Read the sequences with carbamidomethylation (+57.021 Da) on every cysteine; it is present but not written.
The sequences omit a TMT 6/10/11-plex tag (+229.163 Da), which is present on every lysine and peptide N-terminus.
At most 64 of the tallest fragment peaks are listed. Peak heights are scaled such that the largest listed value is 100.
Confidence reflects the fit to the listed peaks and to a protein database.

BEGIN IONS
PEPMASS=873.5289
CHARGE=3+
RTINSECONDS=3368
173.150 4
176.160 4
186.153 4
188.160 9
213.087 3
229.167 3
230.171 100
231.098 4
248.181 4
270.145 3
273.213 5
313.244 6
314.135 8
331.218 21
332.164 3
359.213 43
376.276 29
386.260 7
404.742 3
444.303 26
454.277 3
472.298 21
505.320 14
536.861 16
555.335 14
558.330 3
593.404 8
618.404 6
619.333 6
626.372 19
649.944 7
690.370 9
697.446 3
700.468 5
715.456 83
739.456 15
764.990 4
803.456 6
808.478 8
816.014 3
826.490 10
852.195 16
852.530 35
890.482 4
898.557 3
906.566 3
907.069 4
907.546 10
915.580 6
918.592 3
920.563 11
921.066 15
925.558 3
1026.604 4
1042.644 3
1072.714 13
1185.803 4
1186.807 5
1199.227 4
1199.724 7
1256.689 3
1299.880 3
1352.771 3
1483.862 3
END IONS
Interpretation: EIM[+15.9949]ALSVTETLIKPLEK
Match probability: 99%
Bond coverage: 15 of 16
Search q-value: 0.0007
Protein: Rho GTPase-activating protein 10 (Arhgap10, Q6Y5D8)
Measured neutral mass: 2617.565 Da
Stretches of unproven order: V7-T8
Annotation:
213.087 → int TE-H2O
230.171 → tag ion
231.098 → int TE
331.218 → a1
332.164 → int IM[+15.9949]A
359.213 → b1
376.276 → y1
444.303 → a2
472.298 → b2
505.320 → y2
536.861 → y5(2+)
555.335 → b3-CH4SO
593.404 → y6(2+)
618.404 → y3
619.333 → b3
626.372 → b4-CH4SO
649.944 → y7(2+)
690.370 → b4
697.446 → y4-H2O
700.468 → y8(2+)
715.456 → y4
739.456 → b5-CH4SO
764.990 → y9(2+)
803.456 → b5
826.490 → b6-CH4SO
852.195 → parent-CH4SO(3+)
852.530 → parent-CH4SO(3+) isotope
890.482 → b6
925.558 → b7-CH4SO
1026.604 → b8-CH4SO
1072.714 → y5
1185.803 → y6
1186.807 → y6 isotope
1256.689 → b10-CH4SO

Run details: The sample material stems from Mus musculus. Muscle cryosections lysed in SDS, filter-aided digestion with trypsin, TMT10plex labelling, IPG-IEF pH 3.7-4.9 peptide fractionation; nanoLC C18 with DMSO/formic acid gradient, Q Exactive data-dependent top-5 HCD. Conditions of this sample: strain: C57BL/6 background; material: tibialis anterior muscle; health: mixed: healthy and Duchenne muscular dystrophy models; time: 80 weeks of age; multiplexed genotypes: wild type, mdx, mdx52 (3 mice each); fraction: IEF fraction 67. Protein cleavage by trypsin. Instrument and fragmentation method: Q Exactive, HCD.